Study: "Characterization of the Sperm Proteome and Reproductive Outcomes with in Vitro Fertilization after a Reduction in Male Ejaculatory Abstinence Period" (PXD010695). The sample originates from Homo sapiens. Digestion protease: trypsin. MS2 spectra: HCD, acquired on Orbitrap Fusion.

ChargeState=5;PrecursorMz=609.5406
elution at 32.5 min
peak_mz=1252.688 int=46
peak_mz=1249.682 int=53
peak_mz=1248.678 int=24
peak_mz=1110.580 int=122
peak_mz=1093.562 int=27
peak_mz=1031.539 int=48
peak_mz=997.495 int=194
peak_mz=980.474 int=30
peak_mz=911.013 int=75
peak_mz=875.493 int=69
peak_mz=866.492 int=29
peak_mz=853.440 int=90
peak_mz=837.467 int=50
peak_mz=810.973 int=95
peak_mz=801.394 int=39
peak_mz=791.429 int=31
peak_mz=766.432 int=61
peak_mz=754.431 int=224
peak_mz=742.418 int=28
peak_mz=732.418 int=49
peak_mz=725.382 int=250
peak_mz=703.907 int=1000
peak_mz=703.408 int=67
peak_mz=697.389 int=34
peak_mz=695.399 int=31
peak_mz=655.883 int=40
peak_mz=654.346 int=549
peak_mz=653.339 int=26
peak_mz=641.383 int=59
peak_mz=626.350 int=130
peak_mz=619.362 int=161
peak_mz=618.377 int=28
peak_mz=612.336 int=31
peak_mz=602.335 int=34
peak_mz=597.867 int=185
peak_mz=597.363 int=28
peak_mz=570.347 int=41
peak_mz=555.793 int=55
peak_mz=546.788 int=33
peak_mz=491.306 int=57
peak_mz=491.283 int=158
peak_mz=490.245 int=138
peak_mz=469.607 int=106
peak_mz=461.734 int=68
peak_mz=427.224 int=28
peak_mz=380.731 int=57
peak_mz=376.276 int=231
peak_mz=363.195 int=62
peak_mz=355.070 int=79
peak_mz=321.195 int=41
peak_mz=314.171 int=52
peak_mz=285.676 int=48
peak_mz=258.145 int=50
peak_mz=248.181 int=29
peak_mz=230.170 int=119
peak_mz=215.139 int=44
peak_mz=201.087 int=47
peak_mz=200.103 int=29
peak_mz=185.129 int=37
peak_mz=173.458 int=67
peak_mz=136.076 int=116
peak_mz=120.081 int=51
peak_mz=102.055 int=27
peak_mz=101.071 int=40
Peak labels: 703.907 -> y8++ | 654.346 -> b4+ | 725.382 -> b5+ | 376.276 -> y1+ | 754.431 -> y9++ | 997.495 -> b8+ | 597.867 -> y6++ | 619.362 -> y3+ | 491.283 -> b3+ | 626.350 -> a4+ | 1110.580 -> b9+ | 230.170 -> cleaved tag | 136.076 -> immonium Y | 469.607 -> y8+++ | 810.973 -> y10++ | 853.440 -> b6+ | 911.013 -> y12++ | 875.493 -> y11++ | 766.432 -> y4+ | 641.383 -> internal-PDK(tmt)A | 491.306 -> y2+ | 314.171 -> internal-LAE | 120.081 -> immonium F | 258.145 -> internal-SGL | 837.467 -> y5+ | 201.087 -> internal-AE | 215.139 -> internal-IT | 570.347 -> internal-PDK(tmt) | 101.071 -> immonium Q | 185.129 -> internal-LA | 697.389 -> a5+ | 602.335 -> y3-NH3+ | 695.399 -> y8-NH3++ | 980.474 -> b8-NH3+ | 866.492 -> y11-H2O++ | 200.103 -> internal-AQ | 102.055 -> immonium E | 1093.562 -> b9-NH3+
Putative peptide: (tmt)-FGGYAQSGLLAEITPDK(tmt)AFQDK(tmt) - 99%
Chemical formula: C131[13C]12H222N29[15N]3O40; Mass error: +1.0 ppm; Protein: Maltose/maltodextrin-binding periplasmic protein (malE, P0AEX9); Neutral mass: 3042.667 Da; Order not shown by the fragments: F1-G3, S7-G8, P15-D16